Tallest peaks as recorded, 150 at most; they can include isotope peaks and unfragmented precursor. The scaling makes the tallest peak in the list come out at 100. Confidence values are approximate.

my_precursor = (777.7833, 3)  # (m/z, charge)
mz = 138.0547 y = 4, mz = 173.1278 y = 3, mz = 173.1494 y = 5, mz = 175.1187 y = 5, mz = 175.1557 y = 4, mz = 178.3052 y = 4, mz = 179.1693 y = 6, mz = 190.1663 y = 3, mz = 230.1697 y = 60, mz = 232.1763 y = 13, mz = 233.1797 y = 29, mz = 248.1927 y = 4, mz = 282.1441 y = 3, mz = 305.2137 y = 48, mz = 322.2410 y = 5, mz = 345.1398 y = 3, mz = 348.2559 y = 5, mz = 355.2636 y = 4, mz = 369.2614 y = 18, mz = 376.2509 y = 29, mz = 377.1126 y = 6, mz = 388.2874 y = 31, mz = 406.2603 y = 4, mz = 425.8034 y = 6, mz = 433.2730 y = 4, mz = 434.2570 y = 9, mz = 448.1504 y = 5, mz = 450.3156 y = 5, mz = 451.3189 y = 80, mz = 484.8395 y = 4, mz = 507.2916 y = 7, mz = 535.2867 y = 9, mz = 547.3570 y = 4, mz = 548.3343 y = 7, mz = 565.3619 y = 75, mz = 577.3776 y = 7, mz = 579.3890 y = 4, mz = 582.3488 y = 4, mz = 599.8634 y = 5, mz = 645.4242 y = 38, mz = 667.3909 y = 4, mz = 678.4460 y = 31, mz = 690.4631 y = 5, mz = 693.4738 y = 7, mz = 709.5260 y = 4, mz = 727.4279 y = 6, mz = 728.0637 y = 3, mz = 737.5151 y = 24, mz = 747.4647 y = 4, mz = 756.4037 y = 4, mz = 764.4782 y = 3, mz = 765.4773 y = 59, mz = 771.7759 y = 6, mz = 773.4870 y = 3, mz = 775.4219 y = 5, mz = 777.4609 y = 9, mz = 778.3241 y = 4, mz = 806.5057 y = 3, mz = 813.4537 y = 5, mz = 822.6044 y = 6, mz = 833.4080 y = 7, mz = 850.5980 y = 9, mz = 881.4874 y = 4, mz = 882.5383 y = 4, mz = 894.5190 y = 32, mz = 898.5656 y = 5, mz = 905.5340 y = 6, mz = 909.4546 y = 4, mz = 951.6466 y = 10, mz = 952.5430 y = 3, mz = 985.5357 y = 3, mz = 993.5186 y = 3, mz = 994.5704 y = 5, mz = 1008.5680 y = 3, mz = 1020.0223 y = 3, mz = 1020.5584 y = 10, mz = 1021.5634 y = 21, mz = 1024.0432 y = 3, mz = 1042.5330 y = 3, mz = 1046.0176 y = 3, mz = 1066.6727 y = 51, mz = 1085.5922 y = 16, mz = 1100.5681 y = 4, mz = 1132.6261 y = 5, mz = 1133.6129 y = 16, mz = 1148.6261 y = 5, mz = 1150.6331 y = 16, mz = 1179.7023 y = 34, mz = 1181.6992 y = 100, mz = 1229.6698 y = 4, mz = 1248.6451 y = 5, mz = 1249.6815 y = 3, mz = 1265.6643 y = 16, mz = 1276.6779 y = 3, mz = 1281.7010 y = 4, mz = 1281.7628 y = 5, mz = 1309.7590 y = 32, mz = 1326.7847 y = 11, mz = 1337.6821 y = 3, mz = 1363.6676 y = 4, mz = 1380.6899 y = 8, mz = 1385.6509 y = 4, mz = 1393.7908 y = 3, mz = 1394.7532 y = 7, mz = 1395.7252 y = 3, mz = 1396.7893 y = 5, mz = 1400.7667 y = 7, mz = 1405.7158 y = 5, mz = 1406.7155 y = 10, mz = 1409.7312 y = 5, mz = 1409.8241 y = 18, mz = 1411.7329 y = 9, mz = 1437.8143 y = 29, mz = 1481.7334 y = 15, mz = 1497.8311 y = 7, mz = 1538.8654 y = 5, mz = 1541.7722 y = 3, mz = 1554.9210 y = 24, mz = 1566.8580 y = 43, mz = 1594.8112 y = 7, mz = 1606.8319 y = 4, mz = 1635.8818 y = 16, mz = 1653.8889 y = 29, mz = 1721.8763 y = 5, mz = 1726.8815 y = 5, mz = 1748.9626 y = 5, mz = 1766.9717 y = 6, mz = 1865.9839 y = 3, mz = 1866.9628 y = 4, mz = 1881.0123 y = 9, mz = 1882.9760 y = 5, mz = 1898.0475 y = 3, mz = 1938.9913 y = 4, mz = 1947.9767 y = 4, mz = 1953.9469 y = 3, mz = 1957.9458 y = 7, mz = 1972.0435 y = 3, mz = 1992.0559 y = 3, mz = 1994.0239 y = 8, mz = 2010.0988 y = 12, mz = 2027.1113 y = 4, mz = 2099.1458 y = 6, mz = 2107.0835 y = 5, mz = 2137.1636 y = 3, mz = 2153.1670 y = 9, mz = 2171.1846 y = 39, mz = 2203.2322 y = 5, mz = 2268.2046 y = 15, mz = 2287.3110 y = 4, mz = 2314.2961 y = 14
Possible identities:
1) [TMTpro]-K[TMTpro]ITDDQQESLNK[TMTpro] [99%]
Chemical formula: C82[13C]21H174N20[15N]6O33; Precursor error: +0.7 ppm; Matched intensity: 51%; Bond coverage: 11 of 11; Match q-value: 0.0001; Stretches of unproven order: none
Marked peaks:
- 451.32: y1
- 565.36: y2
- 678.45: y3
- 765.48: y4
- 894.52: y5
- 1150.63: y7
- 1265.66: y8
- 1380.69: y9
- 1481.73: y10
- 1594.81: y11
- 737.52: b1
- 369.26: b1^2
- 850.60: b2
- 425.80: b2^2
- 951.65: b3
- 1066.67: b4
- 1181.70: b5
- 1309.76: b6
- 1437.81: b7
- 1566.86: b8
- 1653.89: b9
- 1766.97: b10
- 1881.01: b11
- 548.33: y2-NH3
- 747.46: y4-H2O
- 1132.63: y7-H2O
- 1133.61: y7-NH3
- 1248.65: y8-NH3
- 1363.67: y9-NH3
- 582.35: b5-H2O^2
- 775.42: b8-NH3^2
- 1635.88: b9-H2O
- 1748.96: b10-H2O
- 709.53: a1
- 822.60: a2
- 1281.76: a6
- 1409.82: a7
- 1538.87: a8
- 771.78: p-H2O^3
- 345.14: internal-QES
- 305.21: intact tag

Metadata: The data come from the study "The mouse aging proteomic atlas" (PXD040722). Sampled organism(s): Mus musculus. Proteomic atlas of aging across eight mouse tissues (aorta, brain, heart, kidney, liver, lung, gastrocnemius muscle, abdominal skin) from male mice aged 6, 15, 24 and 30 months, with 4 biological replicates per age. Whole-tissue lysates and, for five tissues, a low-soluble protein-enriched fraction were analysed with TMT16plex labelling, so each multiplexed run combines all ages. Experimental condition: strain: C57BL/6J; genotype: wild type; mixed in run: ages 6, 15, 24 and 30 months. Peptides were produced with trypsin as the protease. Spectrometer: Orbitrap Fusion Lumos.